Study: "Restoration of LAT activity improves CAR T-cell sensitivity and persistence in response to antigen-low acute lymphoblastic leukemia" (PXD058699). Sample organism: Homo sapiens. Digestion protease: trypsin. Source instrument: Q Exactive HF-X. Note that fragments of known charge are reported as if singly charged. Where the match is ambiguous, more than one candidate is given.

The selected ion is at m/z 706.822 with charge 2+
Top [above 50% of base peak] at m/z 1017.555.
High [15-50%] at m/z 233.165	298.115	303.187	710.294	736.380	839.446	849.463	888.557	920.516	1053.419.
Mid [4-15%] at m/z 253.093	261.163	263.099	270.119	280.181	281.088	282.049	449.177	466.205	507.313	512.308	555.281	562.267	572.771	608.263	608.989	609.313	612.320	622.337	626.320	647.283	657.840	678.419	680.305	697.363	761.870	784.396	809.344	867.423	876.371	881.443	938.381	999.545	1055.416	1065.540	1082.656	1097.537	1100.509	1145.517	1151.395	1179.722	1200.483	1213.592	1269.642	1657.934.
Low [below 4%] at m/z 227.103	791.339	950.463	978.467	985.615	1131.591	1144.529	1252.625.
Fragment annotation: {"280.181": "y2", "507.313": "y4", "622.337": "y5", "736.380": "y6", "849.463": "y7", "1017.555": "y9", "1131.591": "y10", "282.049": "b2", "999.545": "y9-H2O", "298.115": "b3-H3PO4", "466.205": "b5-H3PO4", "657.840": "prec-H3PO4++"}
Sequences that fit:
- NS[Phospho]NPALNDNLEK[Label:2H(4)] (99%)
Mods: phosphorylation on S2 and a SILAC label on K12
From protein: Chloride intracellular channel protein 1 (CLIC1, O00299)
Species: Homo sapiens
Order not shown by the fragments: N1-S2, P4-A5, N9-L10, E11-K12